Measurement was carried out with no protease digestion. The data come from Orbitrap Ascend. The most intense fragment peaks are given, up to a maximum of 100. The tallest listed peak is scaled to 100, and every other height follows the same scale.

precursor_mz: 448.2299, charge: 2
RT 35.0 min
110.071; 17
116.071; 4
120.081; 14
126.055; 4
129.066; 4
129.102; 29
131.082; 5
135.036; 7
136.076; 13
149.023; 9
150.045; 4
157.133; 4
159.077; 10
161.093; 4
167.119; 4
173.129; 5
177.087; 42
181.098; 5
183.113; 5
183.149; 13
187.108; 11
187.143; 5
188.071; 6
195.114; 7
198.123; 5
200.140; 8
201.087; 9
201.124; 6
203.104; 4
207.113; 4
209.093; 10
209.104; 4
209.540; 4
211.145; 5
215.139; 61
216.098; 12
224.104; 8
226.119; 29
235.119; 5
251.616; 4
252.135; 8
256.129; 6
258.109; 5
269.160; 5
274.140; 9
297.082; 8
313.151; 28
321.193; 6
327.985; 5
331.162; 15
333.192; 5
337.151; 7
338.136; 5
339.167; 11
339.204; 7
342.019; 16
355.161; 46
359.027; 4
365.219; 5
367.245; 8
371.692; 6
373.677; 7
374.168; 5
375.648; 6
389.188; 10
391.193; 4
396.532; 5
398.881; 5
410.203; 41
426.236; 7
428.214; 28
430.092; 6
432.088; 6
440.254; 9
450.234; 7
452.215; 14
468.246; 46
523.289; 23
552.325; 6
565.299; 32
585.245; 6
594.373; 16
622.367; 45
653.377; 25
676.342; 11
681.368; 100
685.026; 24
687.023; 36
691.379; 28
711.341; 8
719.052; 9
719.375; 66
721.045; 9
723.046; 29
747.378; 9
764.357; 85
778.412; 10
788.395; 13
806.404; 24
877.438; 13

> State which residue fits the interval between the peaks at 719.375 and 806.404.
A gap of 87.029 fits serine (S), residue mass 87.032.

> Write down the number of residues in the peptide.
The peptide has 9 residues.

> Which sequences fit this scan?
LPQEPPGSA (99%)

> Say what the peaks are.
177.09 → y2
331.16 → y4
428.21 → y5
211.15 → b2
339.20 → b3
468.25 → b4
565.30 → b5
719.38 → b7
806.40 → b8
159.08 → y2-H2O
216.10 → y3-H2O
313.15 → y4-H2O
410.20 → y5-H2O
764.36 → y8-H2O
321.19 → b3-H2O
450.23 → b4-H2O
788.40 → b8-H2O
183.15 → a2
440.25 → a4
691.38 → a7
778.41 → a8
252.14 → internal PPG
337.15 → internal PQE-H2O
339.17 → internal PPGS
355.16 → internal PQE
452.22 → internal PQEP